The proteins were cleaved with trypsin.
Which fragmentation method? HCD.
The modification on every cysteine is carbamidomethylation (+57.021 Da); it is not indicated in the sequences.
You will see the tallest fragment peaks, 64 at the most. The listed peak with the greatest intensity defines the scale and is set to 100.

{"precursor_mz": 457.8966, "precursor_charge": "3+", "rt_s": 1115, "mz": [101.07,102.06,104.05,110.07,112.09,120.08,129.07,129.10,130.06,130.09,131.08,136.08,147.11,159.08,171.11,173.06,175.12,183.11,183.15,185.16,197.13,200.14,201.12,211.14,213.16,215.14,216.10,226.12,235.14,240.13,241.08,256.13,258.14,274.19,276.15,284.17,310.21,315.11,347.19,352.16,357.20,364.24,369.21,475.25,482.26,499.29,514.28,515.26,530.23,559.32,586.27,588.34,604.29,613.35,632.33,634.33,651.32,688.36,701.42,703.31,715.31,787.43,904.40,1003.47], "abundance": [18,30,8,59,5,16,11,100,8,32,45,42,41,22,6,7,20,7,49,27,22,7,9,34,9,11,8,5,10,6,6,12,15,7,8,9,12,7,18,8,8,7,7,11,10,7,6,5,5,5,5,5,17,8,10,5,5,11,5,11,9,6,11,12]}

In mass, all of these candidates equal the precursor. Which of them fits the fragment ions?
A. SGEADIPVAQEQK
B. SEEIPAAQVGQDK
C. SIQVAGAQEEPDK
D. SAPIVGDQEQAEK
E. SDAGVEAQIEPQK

The answer is D, SAPIVGDQEQAEK. Ion types: b and y; matched: 2 for A, 1 for B, 4 for C, 10 for D and 1 for E.

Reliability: almost certain, 99%
Fragment ions: 147.11 (y1 +K), 276.15 (y2 +E), 347.19 (y3 +A), 475.25 (y4 +Q), 604.29 (y5 +E), 904.40 (y8 +GDQ), 1003.47 (y9 +V), 159.08 (b2 +SA), 256.13 (b3 +P), 369.21 (b4 +I), 129.10 (y1-H2O), 130.09 (y1-NH3), 258.14 (y2-H2O), 131.08 (a2), 310.21 (int(PIV)), 482.26 (int(PIVGD)), 101.07 (imm Q), 102.06 (imm E)